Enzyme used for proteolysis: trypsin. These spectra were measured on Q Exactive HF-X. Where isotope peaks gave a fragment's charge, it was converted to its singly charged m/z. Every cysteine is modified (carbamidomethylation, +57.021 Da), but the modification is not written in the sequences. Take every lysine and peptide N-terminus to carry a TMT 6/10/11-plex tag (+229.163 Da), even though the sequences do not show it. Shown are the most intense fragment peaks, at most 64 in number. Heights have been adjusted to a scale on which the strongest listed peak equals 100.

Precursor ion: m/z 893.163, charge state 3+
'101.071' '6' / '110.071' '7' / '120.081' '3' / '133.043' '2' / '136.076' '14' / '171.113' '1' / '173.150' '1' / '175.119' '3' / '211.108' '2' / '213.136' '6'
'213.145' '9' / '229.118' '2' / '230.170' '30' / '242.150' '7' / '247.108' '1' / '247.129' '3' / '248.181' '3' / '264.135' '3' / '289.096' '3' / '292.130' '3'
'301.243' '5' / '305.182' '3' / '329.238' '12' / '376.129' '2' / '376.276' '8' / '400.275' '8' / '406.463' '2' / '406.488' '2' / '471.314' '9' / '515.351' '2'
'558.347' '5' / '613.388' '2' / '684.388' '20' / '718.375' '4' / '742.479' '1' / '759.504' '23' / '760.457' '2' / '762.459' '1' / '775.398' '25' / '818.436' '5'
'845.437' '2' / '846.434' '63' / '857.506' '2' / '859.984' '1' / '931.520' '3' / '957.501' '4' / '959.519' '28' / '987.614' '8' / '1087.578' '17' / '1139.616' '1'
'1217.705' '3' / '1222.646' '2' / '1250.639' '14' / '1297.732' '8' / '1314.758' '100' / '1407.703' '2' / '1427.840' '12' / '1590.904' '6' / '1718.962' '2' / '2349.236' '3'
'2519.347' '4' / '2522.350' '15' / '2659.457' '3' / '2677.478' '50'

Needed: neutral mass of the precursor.
It comes to 2676.467 Da, via (m/z − 1.00728) × 3.

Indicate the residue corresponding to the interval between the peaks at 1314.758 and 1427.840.
The distance between the peaks is 113.082, which fits the residue mass of leucine or isoleucine (L/I), 113.084.

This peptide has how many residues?
It contains 20 residues.

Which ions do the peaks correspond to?
101.071 (immonium Q); 133.043 (immonium C(cam)); 136.076 (immonium Y); 229.118 (internal LD); 230.170 (whole tag); 242.150 (internal IQ); 264.135 (internal QY-CO); 289.096 (internal CGA); 292.130 (internal QY); 301.243 (a1+); 329.238 (b1+); 376.129 (internal ASCG); 376.276 (y1+); 400.275 (b2+); 471.314 (b3+); 515.351 (y2-NH3+); 558.347 (b4+); 718.375 (b5+); 742.479 (y4-NH3+); 759.504 (y4+); 775.398 (b6+); 818.436 (a7+); 846.434 (b7+); 857.506 (y5-NH3+); 859.984 (y12++); 931.520 (a8+); 959.519 (b8+); 987.614 (y6+); 1087.578 (b9+); 1139.616 (y18++); 1217.705 (y8+); 1222.646 (a10+); 1250.639 (b10+); 1297.732 (y9-NH3+); 1314.758 (y9+); 1427.840 (y10+); 1590.904 (y11+); 1718.962 (y12+); 2349.236 (y19+); 2677.478 (precursor+)

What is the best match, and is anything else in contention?
* VAASCGAIQYIPTELDQVRK (secure, 99%)